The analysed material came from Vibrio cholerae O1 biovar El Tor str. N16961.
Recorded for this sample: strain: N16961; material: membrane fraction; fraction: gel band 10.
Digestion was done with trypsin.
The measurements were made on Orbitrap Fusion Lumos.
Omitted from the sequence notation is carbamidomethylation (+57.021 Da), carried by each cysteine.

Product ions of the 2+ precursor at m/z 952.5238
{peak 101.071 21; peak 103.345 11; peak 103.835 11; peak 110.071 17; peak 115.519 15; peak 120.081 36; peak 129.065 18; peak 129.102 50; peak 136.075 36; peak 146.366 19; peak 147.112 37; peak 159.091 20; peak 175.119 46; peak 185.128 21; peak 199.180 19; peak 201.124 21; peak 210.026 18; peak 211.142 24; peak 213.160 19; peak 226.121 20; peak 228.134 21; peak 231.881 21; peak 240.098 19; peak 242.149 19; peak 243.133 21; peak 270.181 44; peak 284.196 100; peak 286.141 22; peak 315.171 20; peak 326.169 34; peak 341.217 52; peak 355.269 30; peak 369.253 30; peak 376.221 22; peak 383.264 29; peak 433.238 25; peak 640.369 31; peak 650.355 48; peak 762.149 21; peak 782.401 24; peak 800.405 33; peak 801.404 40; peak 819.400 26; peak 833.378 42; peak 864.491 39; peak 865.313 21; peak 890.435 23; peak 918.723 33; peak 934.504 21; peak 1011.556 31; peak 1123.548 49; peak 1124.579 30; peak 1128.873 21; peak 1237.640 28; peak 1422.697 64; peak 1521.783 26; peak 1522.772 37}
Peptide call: IGIVVGELSGDTLGEGFIK
Confidence: good, 90%
Modifications: none; Error: +1.5 ppm; Bonds covered: 7 of 18; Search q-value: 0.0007; Source protein: Lipid-A-disaccharide synthase (lpxB, Q9KPW5); Position in protein: 7-25; Taxon: Vibrio cholerae; Observed mass: 1903.033 Da; Order not fixed by the main ion series: I1-I3, G6-L8, S9-D11, T12-L13, G14-I18
Explained peaks: 284.196 [b3+], 1422.697 [y14+], 129.102 [y1-H2O+], 1123.548 [y11+], 650.355 [y6+], 270.181 [int(GIV)], 864.491 [y8+], 147.112 [y1+], 120.081 [immonium F], 355.269 [a4+], 383.264 [b4+], 1521.783 [y15+], 286.141 [int(VGE)]